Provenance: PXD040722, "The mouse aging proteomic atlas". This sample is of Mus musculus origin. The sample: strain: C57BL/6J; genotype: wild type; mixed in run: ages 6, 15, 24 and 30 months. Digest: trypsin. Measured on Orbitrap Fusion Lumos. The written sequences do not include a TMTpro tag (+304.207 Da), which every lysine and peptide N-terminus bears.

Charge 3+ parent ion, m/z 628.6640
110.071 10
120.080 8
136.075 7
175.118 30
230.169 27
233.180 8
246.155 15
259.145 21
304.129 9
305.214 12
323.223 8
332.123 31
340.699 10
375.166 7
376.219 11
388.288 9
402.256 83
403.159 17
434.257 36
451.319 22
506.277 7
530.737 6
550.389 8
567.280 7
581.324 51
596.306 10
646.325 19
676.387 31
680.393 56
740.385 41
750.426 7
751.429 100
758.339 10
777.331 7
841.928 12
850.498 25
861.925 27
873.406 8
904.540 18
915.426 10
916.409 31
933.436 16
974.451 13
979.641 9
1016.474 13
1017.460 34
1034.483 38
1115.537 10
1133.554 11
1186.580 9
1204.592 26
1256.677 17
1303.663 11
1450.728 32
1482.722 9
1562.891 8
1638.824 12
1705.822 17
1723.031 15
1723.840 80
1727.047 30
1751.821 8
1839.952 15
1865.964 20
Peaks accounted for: 120.080 (imm. F) | 175.118 (y1) | 246.155 (y2) | 259.145 (y4^2+) | 305.214 (cleaved tag) | 402.256 (y3) | 434.257 (b1) | 567.280 (y10^2+) | 581.324 (b2) | 646.325 (y5) | 680.393 (b3) | 751.429 (b4) | 758.339 (y6-NH3) | 850.498 (b5) | 915.426 (y8-H2O) | 916.409 (y8-NH3) | 933.436 (y8) | 1016.474 (y9-H2O) | 1017.460 (y9-NH3) | 1034.483 (y9) | 1115.537 (y10-H2O) | 1133.554 (y10) | 1186.580 (y11-H2O) | 1204.592 (y11) | 1303.663 (y12) | 1450.728 (y13) | 1482.722 (b11) | 1638.824 (b12)
Best candidate: EFVAVTGTEEDRAR
How sure: 99%
Other possibilities: n/a
Modifications: only the fixed ones | Chemical formula: C74[13C]7H131N21[15N]2O28 | Theoretical neutral mass: 1882.9709 Da | Error: -0.4 ppm | Bonds covered: 11 of 13 | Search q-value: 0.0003 | Precursor neutral mass: 1882.970 Da | Residues whose order the peaks leave open: G7-E9